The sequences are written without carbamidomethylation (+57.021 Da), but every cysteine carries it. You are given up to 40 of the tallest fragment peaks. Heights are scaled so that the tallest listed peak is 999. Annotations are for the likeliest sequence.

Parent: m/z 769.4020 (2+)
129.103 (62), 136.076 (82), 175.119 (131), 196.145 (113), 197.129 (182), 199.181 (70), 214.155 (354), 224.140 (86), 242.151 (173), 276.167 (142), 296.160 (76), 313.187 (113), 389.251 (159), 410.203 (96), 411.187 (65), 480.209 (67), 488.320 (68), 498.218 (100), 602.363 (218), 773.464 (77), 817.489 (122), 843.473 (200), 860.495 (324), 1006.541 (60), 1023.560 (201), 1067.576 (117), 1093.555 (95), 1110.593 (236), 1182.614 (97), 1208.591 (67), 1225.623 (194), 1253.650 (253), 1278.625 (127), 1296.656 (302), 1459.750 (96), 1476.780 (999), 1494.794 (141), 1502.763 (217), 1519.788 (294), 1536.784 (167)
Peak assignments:
imm(Y) 136.076
y1 175.119
a2 214.155
b2-H2O 224.140
b2 242.151
y2 276.167
b3-NH3 296.160
b3 313.187
y3 389.251
b4-H2O 410.203
b4-NH3 411.187
y4 488.320
b5-NH3 498.218
y5 602.363
y6 773.464
y7-NH3 843.473
y7 860.495
y8-NH3 1006.541
y8 1023.560
y9 1110.593
y10-NH3 1208.591
y10 1225.623
y11 1296.656
Sequence: QLADSYSK[Carbamyl]NVITR
Posterior probability: 0.90
Modifications: carbamylation on K8
Formula: C65H108N20O23
Monoisotopic mass: 1536.7896 Da
Error: -0.1 ppm
Matched intensity: 52%
Cleavages seen: 11 of 12
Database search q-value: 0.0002
Precursor neutral mass: 1536.789 Da
Residues whose order the peaks leave open: Q1-L2

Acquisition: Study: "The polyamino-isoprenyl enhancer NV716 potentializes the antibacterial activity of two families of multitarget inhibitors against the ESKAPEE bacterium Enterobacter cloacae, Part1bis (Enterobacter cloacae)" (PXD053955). Sampled organism(s): Enterobacter cloacae. Recorded for this sample: strain: ATCC 23355; material: cell lysate; extract: streptavidin enrichment of click-labelled proteins. The proteins were cleaved with trypsin. Recorded on Q Exactive Plus. Multiply charged fragments may be listed at their singly charged m/z, since the data were charge-deconvoluted.